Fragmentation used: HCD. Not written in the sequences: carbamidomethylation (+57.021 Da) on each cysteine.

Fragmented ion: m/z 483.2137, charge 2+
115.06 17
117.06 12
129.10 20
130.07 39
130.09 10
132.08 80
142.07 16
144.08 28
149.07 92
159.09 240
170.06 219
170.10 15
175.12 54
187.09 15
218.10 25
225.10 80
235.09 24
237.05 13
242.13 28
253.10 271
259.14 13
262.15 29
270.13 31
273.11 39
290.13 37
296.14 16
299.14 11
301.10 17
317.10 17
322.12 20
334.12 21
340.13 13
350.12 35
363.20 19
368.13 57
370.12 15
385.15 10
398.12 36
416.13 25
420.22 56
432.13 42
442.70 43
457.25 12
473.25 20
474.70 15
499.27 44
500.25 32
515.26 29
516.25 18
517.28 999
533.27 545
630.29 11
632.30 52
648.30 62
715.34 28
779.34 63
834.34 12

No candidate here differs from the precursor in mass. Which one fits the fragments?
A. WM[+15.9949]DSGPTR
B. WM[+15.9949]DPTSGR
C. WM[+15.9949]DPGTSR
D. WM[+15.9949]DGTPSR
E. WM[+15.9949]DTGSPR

WM[+15.9949]DPGTSR, choice C. Matching b and y ions: 6 for A, 7 for B, 9 for C, 7 for D and 6 for E.

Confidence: very strong, 99%
What each peak is:
159.09: immonium W
175.12: y1+
259.14: y5++
262.15: y2+
270.13: b2-CH4SO+
334.12: b2+
363.20: y3+
420.22: y4+
474.70: precursor-NH3++
499.27: y5-H2O+
500.25: y5-NH3+
517.28: y5+
632.30: y6+
715.34: y7-CH4SO+
779.34: y7+